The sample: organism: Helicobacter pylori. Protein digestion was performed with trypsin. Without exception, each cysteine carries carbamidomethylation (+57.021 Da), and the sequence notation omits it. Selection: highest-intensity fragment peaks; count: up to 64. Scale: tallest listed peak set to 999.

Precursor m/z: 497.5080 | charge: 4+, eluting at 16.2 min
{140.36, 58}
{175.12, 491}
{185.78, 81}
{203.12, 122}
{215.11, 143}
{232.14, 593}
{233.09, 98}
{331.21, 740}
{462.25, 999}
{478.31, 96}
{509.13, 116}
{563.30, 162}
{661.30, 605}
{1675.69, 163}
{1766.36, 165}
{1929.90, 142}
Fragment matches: 175.12 (y1 +R) | 232.14 (y2 +G) | 331.21 (y3 +V) | 462.25 (y4 +M) | 215.11 (y2-NH3) | 233.09 (int(TM)) | 661.30 (int(PERYD))
Possible peptides:
1. KLFFDPERYDLTMVGR | 90%
Mods: none
Elemental formula: C91H139N23O25S
Monoisotopic mass: 1986.0033 Da
Organism: Helicobacter pylori
Neutral mass: 1986.003 Da